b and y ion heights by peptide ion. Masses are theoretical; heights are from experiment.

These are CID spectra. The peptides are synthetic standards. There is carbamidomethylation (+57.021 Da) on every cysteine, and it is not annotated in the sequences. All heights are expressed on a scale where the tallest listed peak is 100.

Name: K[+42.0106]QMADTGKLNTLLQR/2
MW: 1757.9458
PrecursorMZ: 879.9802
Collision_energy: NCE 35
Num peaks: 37
299.171 22 b2
303.178 4 y2
387.676 1 b7²⁺
416.262 18 y3
430.212 19 b3
501.249 8 b4
508.266 2 b9²⁺
521.822 3 y9²⁺
529.346 11 y4
572.346 7 y10²⁺
615.811 7 b11²⁺
616.276 34 b5
629.859 2 y11²⁺
630.393 18 y5
665.378 3 y12²⁺
672.353 4 b12²⁺
717.324 8 b6
728.895 9 b13²⁺
730.898 31 y13²⁺
744.436 40 y6
774.345 20 b7
792.924 5 b14²⁺
794.927 17 y14²⁺
857.520 66 y7
902.440 3 b8
985.615 21 y8
1015.524 16 b9
1042.637 41 y9
1129.567 9 b10
1143.684 100 y10
1230.615 5 b11
1258.711 49 y11
1329.749 36 y12
1343.699 9 b12
1456.783 5 b13
1460.789 42 y13
1584.841 7 b14

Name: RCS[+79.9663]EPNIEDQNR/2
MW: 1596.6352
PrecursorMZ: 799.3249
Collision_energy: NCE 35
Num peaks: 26
289.162 3 y2
317.139 18 b2
412.641 31 b6²⁺
417.220 60 y3
469.184 2 b7²⁺
484.137 2 b3
493.239 3 y8²⁺
532.247 23 y4
533.705 4 b8²⁺
613.180 22 b4
655.248 2 b10²⁺
661.290 23 y5
710.233 4 b5
712.269 1 b11²⁺
721.274 4 y11²⁺
774.374 7 y6
824.276 9 b6
937.360 8 b7
985.470 100 y8
1066.402 16 b8
1114.512 33 y9
1181.429 32 b9
1281.511 16 y10
1309.488 1 b10
1423.531 5 b11
1441.541 1 y11

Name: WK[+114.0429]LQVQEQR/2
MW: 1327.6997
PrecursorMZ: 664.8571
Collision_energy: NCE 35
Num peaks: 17
303.178 11 y2
385.221 1 b5²⁺
394.206 1 y6²⁺
429.224 19 b2
432.220 11 y3
542.309 18 b3
560.279 26 y4
571.817 11 y8²⁺
577.801 2 b8²⁺
659.347 10 y5
769.436 10 b5
787.406 30 y6
897.494 5 b6
900.490 100 y7
1026.537 5 b7
1142.628 1 y8
1154.595 4 b8